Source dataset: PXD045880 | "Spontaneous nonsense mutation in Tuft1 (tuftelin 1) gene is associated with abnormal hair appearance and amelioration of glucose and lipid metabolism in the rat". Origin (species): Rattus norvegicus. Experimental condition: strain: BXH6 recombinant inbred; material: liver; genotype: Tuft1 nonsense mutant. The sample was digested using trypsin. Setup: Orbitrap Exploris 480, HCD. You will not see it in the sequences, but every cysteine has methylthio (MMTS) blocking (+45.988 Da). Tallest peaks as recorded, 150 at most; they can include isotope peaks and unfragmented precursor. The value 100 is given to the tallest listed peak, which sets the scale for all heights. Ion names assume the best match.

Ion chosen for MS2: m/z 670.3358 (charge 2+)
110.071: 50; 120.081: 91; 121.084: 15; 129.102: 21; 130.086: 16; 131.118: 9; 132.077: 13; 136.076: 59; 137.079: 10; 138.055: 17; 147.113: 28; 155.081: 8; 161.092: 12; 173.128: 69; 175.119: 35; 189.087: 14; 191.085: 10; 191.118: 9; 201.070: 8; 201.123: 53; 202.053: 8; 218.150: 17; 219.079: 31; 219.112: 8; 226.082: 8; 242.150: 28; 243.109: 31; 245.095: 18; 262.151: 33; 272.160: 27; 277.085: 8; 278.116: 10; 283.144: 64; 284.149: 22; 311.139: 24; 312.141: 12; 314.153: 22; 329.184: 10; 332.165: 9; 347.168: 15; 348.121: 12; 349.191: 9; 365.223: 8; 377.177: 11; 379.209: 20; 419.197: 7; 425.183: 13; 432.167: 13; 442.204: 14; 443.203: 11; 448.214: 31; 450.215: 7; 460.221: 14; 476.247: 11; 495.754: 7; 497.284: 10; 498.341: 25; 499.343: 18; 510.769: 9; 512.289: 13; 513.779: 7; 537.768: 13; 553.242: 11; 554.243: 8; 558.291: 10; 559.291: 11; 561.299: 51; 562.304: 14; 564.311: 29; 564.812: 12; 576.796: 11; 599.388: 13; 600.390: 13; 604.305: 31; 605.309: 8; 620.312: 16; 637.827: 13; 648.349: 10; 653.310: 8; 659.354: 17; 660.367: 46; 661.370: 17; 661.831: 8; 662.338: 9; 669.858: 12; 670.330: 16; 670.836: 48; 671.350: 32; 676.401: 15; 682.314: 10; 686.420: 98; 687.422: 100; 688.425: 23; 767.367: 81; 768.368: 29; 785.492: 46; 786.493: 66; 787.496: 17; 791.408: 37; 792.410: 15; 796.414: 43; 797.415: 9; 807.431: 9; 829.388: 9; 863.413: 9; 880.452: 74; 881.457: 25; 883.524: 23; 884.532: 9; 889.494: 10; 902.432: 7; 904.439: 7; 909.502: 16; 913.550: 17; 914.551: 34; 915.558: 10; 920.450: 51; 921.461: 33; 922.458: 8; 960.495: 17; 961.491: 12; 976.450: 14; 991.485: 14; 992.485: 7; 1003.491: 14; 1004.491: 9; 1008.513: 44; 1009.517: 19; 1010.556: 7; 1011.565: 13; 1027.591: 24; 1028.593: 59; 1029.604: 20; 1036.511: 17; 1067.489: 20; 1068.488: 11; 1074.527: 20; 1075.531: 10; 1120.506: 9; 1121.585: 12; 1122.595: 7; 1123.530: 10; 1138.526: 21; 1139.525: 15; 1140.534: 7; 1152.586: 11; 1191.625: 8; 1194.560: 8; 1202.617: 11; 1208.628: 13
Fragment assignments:
  175.119 y1 +R
  262.151 y2 +S
  377.177 y3 +D
  476.247 y4 +V
  604.305 y5 +Q
  767.367 y6 +Y
  880.452 y7 +L
  1008.513 y8 +Q
  1121.585 y9 +L
  561.299 y9++
  1208.628 y10 +S
  219.079 b2 +MS
  332.165 b3 +L
  460.221 b4 +Q
  991.485 y8-NH3
  495.754 y8-H2O++
  201.070 b2-H2O
  314.153 b3-H2O
  191.085 a2
  661.831 prec-NH3++
  329.184 SLQ internal
  136.076 imm Y
  137.079 imm Y iso1
  605.309 y5 iso1
  662.338 prec-NH3++ iso1
  768.368 y6 iso1
  881.457 y7 iso1
  992.485 y8-NH3 iso1
  1009.517 y8 iso1
  1122.595 y9 iso1
Leading candidate: MSLQLYQVDSR
Match confidence: very strong, 99%
Modified residues: none; Formula: C57H94N16O19S; Calculated monoisotopic mass: 1338.6602 Da; Matched intensity: 22%; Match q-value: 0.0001; Protein match: 5'-AMP-activated protein kinase catalytic subunit alpha-1 (Prkaa1, P54645); Species: Rattus norvegicus; Observed mass: 1338.657 Da; Order taken from the database: none
Apparently also in the isolation window: FYNQVSTPLLR [z=2] - b2 311.139, b3 425.183, y4 498.341, b4 553.242, y5 599.388, y6 686.420, y7 785.492, y8 913.550, y9 1027.591